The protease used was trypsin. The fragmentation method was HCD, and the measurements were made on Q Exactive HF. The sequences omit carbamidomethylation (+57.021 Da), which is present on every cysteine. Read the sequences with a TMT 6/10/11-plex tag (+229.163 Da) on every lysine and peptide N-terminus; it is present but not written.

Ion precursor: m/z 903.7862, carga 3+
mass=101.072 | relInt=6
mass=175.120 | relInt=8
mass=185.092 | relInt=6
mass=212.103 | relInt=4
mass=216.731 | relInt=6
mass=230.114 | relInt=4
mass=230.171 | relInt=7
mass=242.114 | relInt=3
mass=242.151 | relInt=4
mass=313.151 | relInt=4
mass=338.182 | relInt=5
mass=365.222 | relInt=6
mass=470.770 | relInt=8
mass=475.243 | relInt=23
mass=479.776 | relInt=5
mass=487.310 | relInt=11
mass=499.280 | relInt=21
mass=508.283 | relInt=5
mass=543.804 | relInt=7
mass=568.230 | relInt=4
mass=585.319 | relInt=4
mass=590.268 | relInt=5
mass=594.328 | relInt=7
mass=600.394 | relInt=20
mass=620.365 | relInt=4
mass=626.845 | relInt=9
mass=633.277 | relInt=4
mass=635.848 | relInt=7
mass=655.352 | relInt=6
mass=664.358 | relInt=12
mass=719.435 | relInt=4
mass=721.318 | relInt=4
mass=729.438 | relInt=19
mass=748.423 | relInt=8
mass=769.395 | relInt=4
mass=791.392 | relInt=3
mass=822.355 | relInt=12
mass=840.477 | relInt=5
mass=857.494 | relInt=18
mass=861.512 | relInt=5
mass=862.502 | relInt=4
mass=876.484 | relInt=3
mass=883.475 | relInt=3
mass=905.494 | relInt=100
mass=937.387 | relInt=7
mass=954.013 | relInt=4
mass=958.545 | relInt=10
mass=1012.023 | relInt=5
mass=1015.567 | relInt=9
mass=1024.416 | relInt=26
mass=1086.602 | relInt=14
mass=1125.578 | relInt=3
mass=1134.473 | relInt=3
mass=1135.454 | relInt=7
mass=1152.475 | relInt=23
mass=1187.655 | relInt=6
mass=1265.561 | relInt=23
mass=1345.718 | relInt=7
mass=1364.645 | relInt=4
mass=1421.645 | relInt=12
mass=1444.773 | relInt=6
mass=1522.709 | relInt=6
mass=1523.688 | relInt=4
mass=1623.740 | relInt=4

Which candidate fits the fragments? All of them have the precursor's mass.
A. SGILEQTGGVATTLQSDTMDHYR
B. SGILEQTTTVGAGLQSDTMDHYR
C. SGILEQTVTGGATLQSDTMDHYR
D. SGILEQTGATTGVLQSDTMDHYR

D.

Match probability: 0.99
Ions assigned: 101.072: imm Q, 175.120: y1+, 212.103: int QT-H2O, 230.114: int QT, 230.171: tag ion, 242.151: int LQ, 338.182: y2+, 475.243: y3+, 487.310: b3+, 568.230: y9-NH3++, 590.268: y4+, 600.394: b4+, 633.277: y10++, 721.318: y5+, 729.438: b5+, 822.355: y6+, 840.477: b6-NH3+, 857.494: b6+, 937.387: y7+, 958.545: b7+, 1015.567: b8+, 1024.416: y8+, 1086.602: b9+, 1134.473: y9-H2O+, 1135.454: y9-NH3+, 1152.475: y9+, 1187.655: b10+, 1265.561: y10+, 1345.718: b12+, 1364.645: y11+, 1421.645: y12+, 1444.773: b13+, 1522.709: y13+, 1623.740: y14+